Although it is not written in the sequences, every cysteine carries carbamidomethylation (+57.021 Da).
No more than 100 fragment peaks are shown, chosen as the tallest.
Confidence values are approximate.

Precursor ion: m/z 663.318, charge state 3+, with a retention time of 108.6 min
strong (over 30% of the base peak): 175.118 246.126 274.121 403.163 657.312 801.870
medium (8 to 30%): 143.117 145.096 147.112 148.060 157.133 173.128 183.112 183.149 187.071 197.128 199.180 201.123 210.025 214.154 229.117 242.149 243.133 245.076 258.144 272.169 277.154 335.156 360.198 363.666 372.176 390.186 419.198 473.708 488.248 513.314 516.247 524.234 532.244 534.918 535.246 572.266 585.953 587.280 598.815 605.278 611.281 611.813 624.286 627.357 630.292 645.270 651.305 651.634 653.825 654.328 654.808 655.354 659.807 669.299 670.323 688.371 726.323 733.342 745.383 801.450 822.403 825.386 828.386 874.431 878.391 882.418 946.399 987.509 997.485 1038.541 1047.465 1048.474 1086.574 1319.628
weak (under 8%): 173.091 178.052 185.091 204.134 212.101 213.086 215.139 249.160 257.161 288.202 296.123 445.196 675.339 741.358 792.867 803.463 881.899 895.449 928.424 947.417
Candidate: VGTQHFASLTGYGHGDQGR, 98%
Mods: none
Share of listed intensity explained: 32%
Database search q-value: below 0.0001
Precursor neutral mass: 1986.932 Da
Stretches of unproven order: G15-D16, Q17-G18
Peaks accounted for: {"y1": 175.118, "b3": 258.144, "y6++": 335.156, "y3": 360.198, "y7++": 363.666, "y8++": 445.196, "y9++": 473.708, "y10++": 524.234, "y5": 532.244, "y11-NH3++": 572.266, "y17+++": 611.281, "y12++": 624.286, "y18+++": 630.292, "parent-H2O+++": 657.312, "y13++": 659.807, "y6": 669.299, "b6": 670.323, "y7": 726.323, "y14++": 733.342, "b7": 741.358, "y15-H2O++": 792.867, "y15++": 801.870, "b8": 828.386, "y9": 946.399, "y10": 1047.465, "y10 M+1": 1048.474, "b13": 1319.628}

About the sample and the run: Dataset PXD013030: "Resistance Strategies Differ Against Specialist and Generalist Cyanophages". Protein digestion was performed with trypsin. The peptide ions were fragmented by HCD; the mass spectrometer was Q Exactive.